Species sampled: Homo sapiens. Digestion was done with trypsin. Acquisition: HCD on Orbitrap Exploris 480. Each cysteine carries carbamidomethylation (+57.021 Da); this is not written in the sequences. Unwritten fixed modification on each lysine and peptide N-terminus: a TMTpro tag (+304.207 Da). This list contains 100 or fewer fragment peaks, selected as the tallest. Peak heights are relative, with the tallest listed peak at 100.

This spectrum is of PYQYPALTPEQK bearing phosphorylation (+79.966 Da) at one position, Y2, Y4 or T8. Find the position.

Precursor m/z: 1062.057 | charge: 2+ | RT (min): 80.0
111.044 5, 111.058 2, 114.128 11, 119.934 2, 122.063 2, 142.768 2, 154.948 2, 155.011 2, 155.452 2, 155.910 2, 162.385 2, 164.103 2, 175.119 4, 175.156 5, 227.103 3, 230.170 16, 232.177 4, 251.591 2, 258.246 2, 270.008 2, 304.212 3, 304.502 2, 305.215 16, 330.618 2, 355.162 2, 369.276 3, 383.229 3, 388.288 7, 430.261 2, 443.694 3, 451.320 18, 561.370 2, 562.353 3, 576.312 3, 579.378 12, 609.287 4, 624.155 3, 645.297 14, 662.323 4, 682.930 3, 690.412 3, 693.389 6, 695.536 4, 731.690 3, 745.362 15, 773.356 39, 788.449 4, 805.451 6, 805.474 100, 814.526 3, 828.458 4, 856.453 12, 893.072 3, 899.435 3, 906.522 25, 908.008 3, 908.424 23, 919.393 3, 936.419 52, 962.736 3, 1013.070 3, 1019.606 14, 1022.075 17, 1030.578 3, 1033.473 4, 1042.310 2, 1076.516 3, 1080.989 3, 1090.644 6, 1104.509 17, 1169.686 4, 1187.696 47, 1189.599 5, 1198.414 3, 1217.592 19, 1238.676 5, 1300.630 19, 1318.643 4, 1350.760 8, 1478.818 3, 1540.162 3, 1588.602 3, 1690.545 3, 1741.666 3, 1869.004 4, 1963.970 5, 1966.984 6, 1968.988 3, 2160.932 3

Ion evidence (b2 at 645.297, b3 at 773.356 and y9 at 1350.760) fits Y2, not Y4. b3 at 773.356, b4 at 936.419 and y8 at 1187.696: consistent with Y2, not with T8. It is on Y2, making the peptide PY[+79.9663]QYPALTPEQK.

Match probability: 0.99
Explained peaks: 227.103 = int PE, 305.215 = tag ion, 355.162 = int PEQ, 383.229 = int PALT, 451.320 = y1, 561.370 = y2-H2O, 562.353 = y2-NH3, 579.378 = y2, 645.297 = b2, 690.412 = y3-H2O, 745.362 = a3, 773.356 = b3, 788.449 = y4-NH3, 805.474 = y4, 906.522 = y5, 908.424 = a4, 919.393 = b4-NH3, 936.419 = b4, 1013.070 = parent-H3PO4++, 1019.606 = y6, 1033.473 = b5, 1076.516 = a6, 1090.644 = y7, 1104.509 = b6, 1169.686 = y8-H2O, 1187.696 = y8, 1189.599 = a7, 1217.592 = b7, 1300.630 = b8-H2O, 1318.643 = b8, 1350.760 = y9, 1478.818 = y10